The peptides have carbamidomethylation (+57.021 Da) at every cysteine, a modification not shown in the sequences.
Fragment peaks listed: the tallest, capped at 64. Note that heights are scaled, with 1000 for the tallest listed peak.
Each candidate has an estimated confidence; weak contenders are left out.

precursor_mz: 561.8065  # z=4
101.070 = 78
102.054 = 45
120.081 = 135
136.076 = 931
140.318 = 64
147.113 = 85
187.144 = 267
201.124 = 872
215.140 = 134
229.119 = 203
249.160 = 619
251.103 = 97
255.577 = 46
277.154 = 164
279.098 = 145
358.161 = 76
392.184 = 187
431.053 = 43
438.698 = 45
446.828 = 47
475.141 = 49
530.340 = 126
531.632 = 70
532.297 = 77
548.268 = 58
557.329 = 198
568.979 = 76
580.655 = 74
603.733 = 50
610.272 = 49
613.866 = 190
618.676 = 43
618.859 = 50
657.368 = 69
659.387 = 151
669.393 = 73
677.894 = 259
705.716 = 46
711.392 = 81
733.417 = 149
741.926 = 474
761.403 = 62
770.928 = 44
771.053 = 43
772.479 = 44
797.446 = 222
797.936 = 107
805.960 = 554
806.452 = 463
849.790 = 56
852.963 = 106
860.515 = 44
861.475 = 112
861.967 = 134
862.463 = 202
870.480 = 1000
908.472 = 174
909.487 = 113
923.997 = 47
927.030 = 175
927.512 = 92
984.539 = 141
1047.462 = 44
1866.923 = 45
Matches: {"LYDIEQQQIRNALENIRK": "high, 99%"}
PTMs: none
Share of listed intensity explained: 73%
Taxon: Homo sapiens
Order not fixed by the main ion series: L1-Y2, R10-A12, N15-R17
Fragment assignments:
101.070 imm(Q)
102.054 imm(E)
136.076 imm(Y)
147.113 y1
201.124 int DI-CO
229.119 int DI
249.160 a2
251.103 int YD-CO
277.154 b2
279.098 int YD
358.161 int DIE
392.184 b3
530.340 y4
557.329 y9 2+
580.655 y14 3+
613.866 y10 2+
659.387 y5
669.393 y11-NH3 2+
677.894 y11 2+
733.417 y12-NH3 2+
741.926 y12 2+
772.479 y6
797.446 y13-NH3 2+
805.960 y13 2+
861.475 y14-H2O 2+
861.967 y14-NH3 2+
862.463 y14-NH3 2+ M+1
870.480 y14 2+
927.030 y15 2+
984.539 y16 2+

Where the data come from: This sample is of Homo sapiens origin. Protease for the digest: trypsin. Ion dissociation was performed by HCD.